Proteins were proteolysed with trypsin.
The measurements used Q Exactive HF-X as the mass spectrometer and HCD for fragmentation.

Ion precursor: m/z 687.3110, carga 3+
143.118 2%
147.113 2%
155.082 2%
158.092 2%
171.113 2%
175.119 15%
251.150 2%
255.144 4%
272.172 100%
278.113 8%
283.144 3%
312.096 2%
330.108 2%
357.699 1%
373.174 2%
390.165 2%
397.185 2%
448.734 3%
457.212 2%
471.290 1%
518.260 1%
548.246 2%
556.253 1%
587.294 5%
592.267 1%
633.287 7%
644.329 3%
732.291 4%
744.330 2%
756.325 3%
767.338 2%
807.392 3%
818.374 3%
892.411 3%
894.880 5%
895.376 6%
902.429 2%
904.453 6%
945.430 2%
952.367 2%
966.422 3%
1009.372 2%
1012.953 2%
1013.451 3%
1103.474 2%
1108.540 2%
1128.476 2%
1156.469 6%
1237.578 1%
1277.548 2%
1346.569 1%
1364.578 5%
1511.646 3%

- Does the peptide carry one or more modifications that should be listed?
  No, none to report.

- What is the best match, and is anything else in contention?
  GGYFSSSHEGFPYEKDPR, 0.99

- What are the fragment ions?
  y1-NH3 at 158.092; y1 at 175.119; y2-NH3 at 255.144; y2 at 272.172; b3 at 278.113; internal EKD at 373.174; internal PYE at 390.165; internal PYEK at 518.260; internal PYEKD at 633.287; y6 at 807.392; y14++ at 818.374; b16++ at 894.880; b16++ iso1 at 895.376; y7 at 904.453; y9 at 1108.540; a11 at 1128.476; b11 at 1156.469; y10 at 1237.578

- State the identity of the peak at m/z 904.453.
  m/z 904.453 is y7: the last 7 residues (PYEKDPR), charge 1+.